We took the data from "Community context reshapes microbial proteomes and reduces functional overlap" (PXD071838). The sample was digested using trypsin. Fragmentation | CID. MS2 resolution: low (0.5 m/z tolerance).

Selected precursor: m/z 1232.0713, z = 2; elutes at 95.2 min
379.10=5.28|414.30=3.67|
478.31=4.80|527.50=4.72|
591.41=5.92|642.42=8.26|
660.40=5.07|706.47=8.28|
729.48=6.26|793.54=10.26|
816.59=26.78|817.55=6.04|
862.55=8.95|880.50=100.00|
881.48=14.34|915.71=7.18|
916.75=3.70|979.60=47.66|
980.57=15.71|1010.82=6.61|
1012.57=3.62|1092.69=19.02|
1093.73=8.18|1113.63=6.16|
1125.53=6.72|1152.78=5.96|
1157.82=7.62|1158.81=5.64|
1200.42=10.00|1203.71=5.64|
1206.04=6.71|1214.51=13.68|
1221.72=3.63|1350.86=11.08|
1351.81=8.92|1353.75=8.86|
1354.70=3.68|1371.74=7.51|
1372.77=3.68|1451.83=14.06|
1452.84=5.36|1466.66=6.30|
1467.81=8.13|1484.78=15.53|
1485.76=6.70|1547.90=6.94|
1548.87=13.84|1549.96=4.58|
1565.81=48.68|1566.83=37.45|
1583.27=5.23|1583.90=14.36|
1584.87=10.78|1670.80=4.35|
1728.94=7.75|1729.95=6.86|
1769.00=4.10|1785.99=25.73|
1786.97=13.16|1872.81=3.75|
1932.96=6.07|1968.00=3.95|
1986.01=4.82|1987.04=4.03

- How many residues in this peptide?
  Length: 23 residues.

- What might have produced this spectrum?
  {"AAATESFGYNTEEIVSSDIVGM[Oxidation]R": 0.99}

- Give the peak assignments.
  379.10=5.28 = ?|414.30=3.67 = ?|
478.31=4.80 = y4|527.50=4.72 = ?|
591.41=5.92 = y5|642.42=8.26 = ?|
660.40=5.07 = b7-H2O|706.47=8.28 = y6|
729.48=6.26 = ?|793.54=10.26 = y7|
816.59=26.78 = ?|817.55=6.04 = ?|
862.55=8.95 = y8-H2O|880.50=100.00 = y8|
881.48=14.34 = y8 isotope|915.71=7.18 = ?|
916.75=3.70 = ?|979.60=47.66 = y9|
980.57=15.71 = y9 isotope|1010.82=6.61 = y18++|
1012.57=3.62 = b10|1092.69=19.02 = y10|
1093.73=8.18 = y10 isotope|1113.63=6.16 = b11|
1125.53=6.72 = ?|1152.78=5.96 = ?|
1157.82=7.62 = ?|1158.81=5.64 = ?|
1200.42=10.00 = ?|1203.71=5.64 = y11-H2O|
1206.04=6.71 = ?|1214.51=13.68 = ?|
1221.72=3.63 = y11|1350.86=11.08 = y12|
1351.81=8.92 = y12 isotope|1353.75=8.86 = b13-H2O|
1354.70=3.68 = ?|1371.74=7.51 = b13|
1372.77=3.68 = b13 isotope|1451.83=14.06 = y13|
1452.84=5.36 = y13 isotope|1466.66=6.30 = b14-H2O|
1467.81=8.13 = b14-NH3|1484.78=15.53 = b14|
1485.76=6.70 = b14 isotope|1547.90=6.94 = y14-H2O|
1548.87=13.84 = y14-NH3|1549.96=4.58 = y14-NH3 isotope|
1565.81=48.68 = y14|1566.83=37.45 = y14 isotope|
1583.27=5.23 = ?|1583.90=14.36 = b15|
1584.87=10.78 = b15 isotope|1670.80=4.35 = b16|
1728.94=7.75 = y15|1729.95=6.86 = ?|
1769.00=4.10 = y16-NH3|1785.99=25.73 = y16|
1786.97=13.16 = y16 isotope|1872.81=3.75 = b18|
1932.96=6.07 = y17|1968.00=3.95 = b19-H2O|
1986.01=4.82 = b19|1987.04=4.03 = b19 isotope

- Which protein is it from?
  Glyceraldehyde-3-phosphate dehydrogenase (SAMN02745229_03712, A0A1M6EF42, Butyrivibrio fibrisolvens), residues 272 to 294.

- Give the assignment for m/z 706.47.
  Ion: y6. m/z: 706.47. Corresponds to the last 6 residues (DIVGMR), charge 1+.

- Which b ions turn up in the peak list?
  b10, b11, b13, b14, b15, b16, b18 and b19.

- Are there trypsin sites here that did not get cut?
  No missed sites.